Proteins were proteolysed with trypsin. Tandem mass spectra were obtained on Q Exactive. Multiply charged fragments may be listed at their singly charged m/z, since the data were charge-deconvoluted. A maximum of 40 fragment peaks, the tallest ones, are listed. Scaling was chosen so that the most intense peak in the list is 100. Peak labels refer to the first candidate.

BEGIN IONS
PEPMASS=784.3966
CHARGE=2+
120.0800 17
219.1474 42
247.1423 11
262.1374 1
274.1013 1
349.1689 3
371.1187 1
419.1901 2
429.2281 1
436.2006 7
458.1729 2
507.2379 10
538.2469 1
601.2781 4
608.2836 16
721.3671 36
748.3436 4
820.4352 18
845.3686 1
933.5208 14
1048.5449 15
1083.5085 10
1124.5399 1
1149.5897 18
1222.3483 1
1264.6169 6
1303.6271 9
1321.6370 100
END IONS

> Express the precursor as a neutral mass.
Multiplying (m/z − 1.00728) by 2 gives a neutral mass of 1566.779 Da.

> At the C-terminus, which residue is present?
Residue: lysine (K).

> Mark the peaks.
1321.6370 (y13), 219.1474 (a2), 721.3671 (y7), 1149.5897 (y11), 820.4352 (y8), 120.0800 (imm F), 608.2836 (y6), 1048.5449 (y10), 933.5208 (y9), 247.1423 (b2), 507.2379 (y5), 1303.6271 (y13-H2O), 436.2006 (y4), 1264.6169 (y12), 748.3436 (b7), 349.1689 (y3), 419.1901 (b4), 429.2281 (int(TDLV)), 262.1374 (y2), 274.1013 (int(GDT))

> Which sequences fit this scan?
FVGDTDLVLTASSDK
Probability: 99%
Close rivals: n/a

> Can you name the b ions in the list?
b2, b4 and b7.

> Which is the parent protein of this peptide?
Pre-mRNA-processing factor 19 homolog 1 (PRP19A, Q94BR4), residues 272 to 286; number of other genes with the same peptide: 3.

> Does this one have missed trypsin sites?
The peptide contains none.

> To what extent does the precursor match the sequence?
Referenced to the computed m/z of 784.3961, the error is +0.6 ppm.